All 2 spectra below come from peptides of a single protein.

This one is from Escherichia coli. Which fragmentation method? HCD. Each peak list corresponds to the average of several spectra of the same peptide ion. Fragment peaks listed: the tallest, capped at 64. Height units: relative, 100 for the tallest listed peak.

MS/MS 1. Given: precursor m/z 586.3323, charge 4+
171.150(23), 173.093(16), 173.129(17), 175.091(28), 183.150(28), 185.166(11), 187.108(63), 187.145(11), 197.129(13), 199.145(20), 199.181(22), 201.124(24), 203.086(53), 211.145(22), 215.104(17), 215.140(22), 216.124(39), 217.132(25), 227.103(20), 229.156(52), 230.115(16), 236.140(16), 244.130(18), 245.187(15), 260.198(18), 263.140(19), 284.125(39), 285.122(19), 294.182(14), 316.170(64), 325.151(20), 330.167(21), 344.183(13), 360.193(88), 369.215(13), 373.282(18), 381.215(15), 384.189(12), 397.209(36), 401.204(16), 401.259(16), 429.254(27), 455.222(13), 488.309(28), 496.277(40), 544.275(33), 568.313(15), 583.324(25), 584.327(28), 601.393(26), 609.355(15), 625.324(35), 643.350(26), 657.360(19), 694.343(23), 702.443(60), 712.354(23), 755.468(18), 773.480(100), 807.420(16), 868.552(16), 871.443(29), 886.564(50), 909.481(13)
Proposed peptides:
* MALIVDPMLATGGSVIATIDLLK 0.99
Fragment annotation: y7 = 773.480, b3 = 316.170, y6 = 702.443, b2 = 203.086, y8 = 886.564, b8 = 871.443, a2 = 175.091, y4 = 488.309, b4 = 429.254, b6 = 643.350, y5 = 601.393, internal-TID = 330.167, y2 = 260.198, y3 = 373.282, y7-H2O = 755.468, internal-GSV = 244.130, internal-ATG = 230.115, a4 = 401.259, y8-H2O = 868.552, internal-ATID = 401.204, y3++ = 187.145

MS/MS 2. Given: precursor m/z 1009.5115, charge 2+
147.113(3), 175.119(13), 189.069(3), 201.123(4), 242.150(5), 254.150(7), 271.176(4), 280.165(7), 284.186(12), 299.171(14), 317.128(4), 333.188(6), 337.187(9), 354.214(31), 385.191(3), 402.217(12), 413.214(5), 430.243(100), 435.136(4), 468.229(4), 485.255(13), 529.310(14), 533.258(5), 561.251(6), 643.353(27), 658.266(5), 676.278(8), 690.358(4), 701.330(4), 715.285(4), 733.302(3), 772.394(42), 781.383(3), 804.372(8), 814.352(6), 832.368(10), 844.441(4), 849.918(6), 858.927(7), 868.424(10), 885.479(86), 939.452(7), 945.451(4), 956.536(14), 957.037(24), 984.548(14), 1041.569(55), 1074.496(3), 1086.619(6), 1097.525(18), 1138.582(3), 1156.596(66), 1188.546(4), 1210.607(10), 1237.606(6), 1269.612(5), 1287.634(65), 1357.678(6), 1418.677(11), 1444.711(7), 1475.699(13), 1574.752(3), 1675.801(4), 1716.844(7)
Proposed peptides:
* LRAGLGM(ox)M(ox)DGVLENVPSAR 0.99
Fragment annotation: y4 = 430.243, y8 = 885.479, y11 = 1156.596, y10 = 1041.569, y7 = 772.394, y6 = 643.353, y5 = 529.310, y9 = 984.548, internal-AGLG = 299.171, y1 = 175.119, y3 = 333.188, y4-NH3 = 413.214, internal-AGL = 242.150, y11-H2O = 1138.582

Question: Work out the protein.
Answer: Uracil phosphoribosyltransferase (upp, P0A8F0).

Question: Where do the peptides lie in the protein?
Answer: LRAGLGMMDGVLENVPSAR (77-95), MALIVDPMLATGGSVIATIDLLK (125-147).

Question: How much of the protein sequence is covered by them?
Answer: In residues: 42 of 208, or 20%.